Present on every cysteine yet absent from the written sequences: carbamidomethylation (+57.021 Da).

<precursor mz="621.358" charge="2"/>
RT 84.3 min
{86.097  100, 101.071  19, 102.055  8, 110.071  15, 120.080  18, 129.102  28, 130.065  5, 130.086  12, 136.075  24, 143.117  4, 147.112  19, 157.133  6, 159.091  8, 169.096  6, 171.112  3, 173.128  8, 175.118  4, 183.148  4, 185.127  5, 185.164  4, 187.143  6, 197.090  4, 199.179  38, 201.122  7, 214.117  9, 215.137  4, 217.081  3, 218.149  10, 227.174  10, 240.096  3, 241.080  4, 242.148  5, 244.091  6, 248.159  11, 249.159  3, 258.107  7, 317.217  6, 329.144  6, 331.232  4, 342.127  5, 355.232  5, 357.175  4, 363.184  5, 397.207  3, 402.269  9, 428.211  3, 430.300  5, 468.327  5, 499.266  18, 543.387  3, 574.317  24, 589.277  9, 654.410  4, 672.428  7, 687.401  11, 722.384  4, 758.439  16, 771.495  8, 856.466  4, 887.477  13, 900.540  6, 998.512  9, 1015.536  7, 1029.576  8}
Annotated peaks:
m/z 147.112: y1
m/z 218.149: y2
m/z 331.232: y3
m/z 402.269: y4
m/z 574.317: y6
m/z 687.401: y7
m/z 758.439: y8
m/z 887.477: y9
m/z 1015.536: y10
m/z 227.174: b2
m/z 355.232: b3
m/z 129.102: y1-H2O
m/z 130.086: y1-NH3
m/z 201.122: y2-NH3
m/z 998.512: y10-NH3
m/z 499.266: y10-H2O^2+
m/z 199.179: a2
m/z 143.117: internal IG-CO
m/z 157.133: internal AI-CO
m/z 171.112: internal IG
m/z 185.127: internal AI
m/z 242.148: internal IQ
m/z 244.091: internal GDA
m/z 258.107: internal QQ(deam)
m/z 329.144: internal QQ(deam)A
m/z 357.175: internal AIGD
m/z 86.097: L/I immonium
m/z 101.071: Q immonium
First choice: LIQQ(deam)AIGDALAK
Estimated confidence: 0.99
Mods: deamidation on Q4
Formula: C55H96N14O18
Theoretical neutral mass: 1240.7027 Da
Matched intensity: 63%
Cleavages seen: 9 of 11
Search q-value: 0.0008
Stretches of unproven order: G7-D8

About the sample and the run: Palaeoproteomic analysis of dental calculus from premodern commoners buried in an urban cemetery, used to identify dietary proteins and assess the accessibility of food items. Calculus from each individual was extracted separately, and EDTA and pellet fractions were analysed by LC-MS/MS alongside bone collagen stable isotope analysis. Recorded for this sample: organism: Homo sapiens; material: dental calculus (archaeological). Digestion enzyme: trypsin. Acquisition: HCD on Q Exactive Plus.